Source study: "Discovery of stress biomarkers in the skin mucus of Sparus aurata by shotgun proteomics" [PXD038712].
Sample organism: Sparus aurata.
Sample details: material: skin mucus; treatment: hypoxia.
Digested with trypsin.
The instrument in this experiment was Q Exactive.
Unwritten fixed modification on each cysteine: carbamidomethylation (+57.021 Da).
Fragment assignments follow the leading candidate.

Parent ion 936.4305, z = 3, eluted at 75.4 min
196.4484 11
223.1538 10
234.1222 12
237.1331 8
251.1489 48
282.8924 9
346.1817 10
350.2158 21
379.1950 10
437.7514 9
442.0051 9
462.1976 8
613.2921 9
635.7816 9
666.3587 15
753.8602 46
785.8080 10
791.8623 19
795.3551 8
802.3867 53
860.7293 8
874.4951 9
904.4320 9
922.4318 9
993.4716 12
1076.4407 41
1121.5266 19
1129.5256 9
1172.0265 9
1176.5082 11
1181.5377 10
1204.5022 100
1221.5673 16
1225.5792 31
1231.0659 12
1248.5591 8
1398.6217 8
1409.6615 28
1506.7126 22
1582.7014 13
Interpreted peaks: 1204.5022: b11+ | 802.3867: y15++ | 753.8602: y14++ | 1076.4407: b10+ | 1225.5792: y11+ | 1409.6615: y13+ | 1506.7126: y14+ | 666.3587: y5+ | 1582.7014: b15+ | 1176.5082: a11+ | 379.1950: int(PPPS) | 613.2921: y11++
Proposed sequence: GSTESVERDDQPPPSPSSSSNPFQFK, 0.60
Neutral mass: 2806.270 Da